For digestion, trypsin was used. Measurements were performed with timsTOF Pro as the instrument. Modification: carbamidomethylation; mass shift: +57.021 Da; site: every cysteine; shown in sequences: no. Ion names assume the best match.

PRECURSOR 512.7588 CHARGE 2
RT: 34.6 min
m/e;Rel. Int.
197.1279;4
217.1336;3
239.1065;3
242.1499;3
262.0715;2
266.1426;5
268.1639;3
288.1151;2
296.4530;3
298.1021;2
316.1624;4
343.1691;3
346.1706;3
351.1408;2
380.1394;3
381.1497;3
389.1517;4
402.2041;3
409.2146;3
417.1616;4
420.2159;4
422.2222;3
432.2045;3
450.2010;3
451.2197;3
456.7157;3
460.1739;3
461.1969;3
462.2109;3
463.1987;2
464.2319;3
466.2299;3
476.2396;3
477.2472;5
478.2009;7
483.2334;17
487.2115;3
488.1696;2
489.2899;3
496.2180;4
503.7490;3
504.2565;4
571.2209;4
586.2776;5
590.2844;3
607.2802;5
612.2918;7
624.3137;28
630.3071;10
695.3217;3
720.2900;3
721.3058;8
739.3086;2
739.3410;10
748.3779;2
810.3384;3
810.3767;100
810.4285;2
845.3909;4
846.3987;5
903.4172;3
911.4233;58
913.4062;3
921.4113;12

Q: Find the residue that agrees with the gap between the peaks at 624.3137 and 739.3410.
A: They sit 115.0273 apart, and that matches aspartate (D) (residue mass 115.0269).

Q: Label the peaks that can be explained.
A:
| m/z | ion |
|---|---|
| 477.2472 | y4 |
| 624.3137 | y5 |
| 739.3410 | y6 |
| 810.3767 | y7 |
| 911.4233 | y8 |
| 316.1624 | y2-17 |
| 197.1279 | b2-18 |
| 268.1639 | b3-18 |
| 503.7490 | parent-18^2+ |

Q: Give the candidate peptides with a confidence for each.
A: LTADFGSWK (prob. 0.99)

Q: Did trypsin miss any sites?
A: None.

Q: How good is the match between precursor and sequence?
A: The theoretical value, m/z 512.7585, yields a relative error of +0.5 ppm.

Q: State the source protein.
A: Chitooligosaccharide deacetylase (CCNA_01180, A0A0H3C7H9), residues 593 to 601.